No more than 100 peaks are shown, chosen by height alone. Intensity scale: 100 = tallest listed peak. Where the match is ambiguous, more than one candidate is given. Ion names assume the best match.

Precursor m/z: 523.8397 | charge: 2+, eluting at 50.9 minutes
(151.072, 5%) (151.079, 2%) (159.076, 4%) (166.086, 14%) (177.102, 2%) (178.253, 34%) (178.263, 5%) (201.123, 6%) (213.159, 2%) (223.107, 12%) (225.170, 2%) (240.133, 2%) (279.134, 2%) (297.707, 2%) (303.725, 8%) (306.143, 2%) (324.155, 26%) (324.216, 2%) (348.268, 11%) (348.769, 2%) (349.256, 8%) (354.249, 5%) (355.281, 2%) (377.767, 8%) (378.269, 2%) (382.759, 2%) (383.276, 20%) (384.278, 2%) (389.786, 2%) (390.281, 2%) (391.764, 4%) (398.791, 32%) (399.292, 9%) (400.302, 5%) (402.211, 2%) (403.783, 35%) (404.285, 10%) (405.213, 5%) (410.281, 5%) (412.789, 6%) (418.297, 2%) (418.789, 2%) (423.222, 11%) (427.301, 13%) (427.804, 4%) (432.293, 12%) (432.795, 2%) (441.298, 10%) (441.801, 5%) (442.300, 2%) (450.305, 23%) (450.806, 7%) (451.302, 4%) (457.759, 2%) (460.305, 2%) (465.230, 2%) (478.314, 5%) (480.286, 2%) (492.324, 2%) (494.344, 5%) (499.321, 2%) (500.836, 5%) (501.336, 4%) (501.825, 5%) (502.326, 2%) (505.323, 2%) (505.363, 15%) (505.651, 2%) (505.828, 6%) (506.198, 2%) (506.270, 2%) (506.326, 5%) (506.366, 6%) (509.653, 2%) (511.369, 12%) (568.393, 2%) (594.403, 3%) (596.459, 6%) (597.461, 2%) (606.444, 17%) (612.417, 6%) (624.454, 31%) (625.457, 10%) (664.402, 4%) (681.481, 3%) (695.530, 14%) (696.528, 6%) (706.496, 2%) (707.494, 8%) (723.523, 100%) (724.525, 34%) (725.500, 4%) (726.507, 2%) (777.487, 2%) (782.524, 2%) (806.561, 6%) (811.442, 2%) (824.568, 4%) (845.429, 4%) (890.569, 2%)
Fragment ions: 723.523 b6, 403.783 b7-H2O 2+, 724.525 b6 13C, 624.454 b5, 324.155 y3, 383.276 b3, 606.444 b5-H2O, 166.086 y1, 695.530 a6, 432.293 b8-H2O 2+, 223.107 y2, 511.369 b4, 423.222 y4, 404.285 b7-H2O 2+ 13C, 625.457 b5 13C, 441.298 b8 2+, 303.725 b5-H2O 2+, 596.459 a5, 412.789 b7 2+, 201.123 int(VT), 806.561 b7-H2O, 696.528 a6 13C, 494.344 b4-NH3, 405.213 y4-H2O, 441.801 b8 2+ 13C, 824.568 b7, 159.076 int(TG), 664.402 y6, 706.496 b6-NH3, 442.300 int(KIVT), 213.159 int(IV), 777.487 y7, 355.281 a3, 432.795 b8-H2O 2+ 13C, 306.143 y3-H2O, 890.569 y8, 384.278 b3 13C, 597.461 a5 13C
Proposed sequence: RILKIVTGF
Reliability: 99%
Mods: none
Calculated mass: 1045.6648 Da
Backbone bonds with an ion: 8 of 8
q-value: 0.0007
From protein: Serine/threonine-protein phosphatase 4 regulatory subunit 2 (PPP4R2, Q9NY27)
Species: Homo sapiens
Order not shown by the fragments: none

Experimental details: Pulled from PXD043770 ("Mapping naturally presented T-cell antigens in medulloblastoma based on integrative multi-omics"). The sample under study is from Homo sapiens. Recorded for this sample: material: brain tumor tissue; clinical group: medulloblastoma; extract: HLA class I immunoprecipitation (W6/32). The peptides under study were measured in the absence of a protease digestion step. Spectra were recorded on Orbitrap Fusion Lumos using CID fragmentation.